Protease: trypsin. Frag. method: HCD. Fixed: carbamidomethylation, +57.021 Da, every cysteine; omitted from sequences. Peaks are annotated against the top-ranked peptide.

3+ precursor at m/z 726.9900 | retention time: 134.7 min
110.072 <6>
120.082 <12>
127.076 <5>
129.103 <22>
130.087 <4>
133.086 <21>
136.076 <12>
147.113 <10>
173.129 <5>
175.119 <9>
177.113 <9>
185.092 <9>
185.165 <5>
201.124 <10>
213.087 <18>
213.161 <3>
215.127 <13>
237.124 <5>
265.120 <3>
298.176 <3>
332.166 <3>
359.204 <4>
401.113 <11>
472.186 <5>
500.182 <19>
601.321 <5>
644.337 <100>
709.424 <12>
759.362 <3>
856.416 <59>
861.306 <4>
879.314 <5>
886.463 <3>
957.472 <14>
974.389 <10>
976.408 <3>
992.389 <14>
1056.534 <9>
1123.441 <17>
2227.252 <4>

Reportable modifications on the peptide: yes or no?
The answer is yes: oxidation on M3.

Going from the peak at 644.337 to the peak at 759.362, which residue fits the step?
The spacing comes out at 115.025. That corresponds to aspartate (D), residue mass 115.027.

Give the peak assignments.
175.119 (y1 +R), 359.204 (y3 +PS), 644.337 (y6 +PST), 759.362 (y7 +D), 856.416 (y8 +P), 957.472 (y9 +T), 1056.534 (y10 +V), 879.314 (b7), 992.389 (b8 +I), 1123.441 (b9 +M), 861.306 (b7-H2O), 974.389 (b8-H2O), 173.129 (int SI-CO), 185.092 (int PS), 201.124 (int SI), 213.087 (int PD), 298.176 (int VTP), 332.166 (int SIM), 110.072 (imm(H)), 120.082 (imm(F))

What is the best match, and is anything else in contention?
AEM(+15.99)HCFSIMVTPDPSTPSR - 0.99

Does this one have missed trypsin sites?
Zero.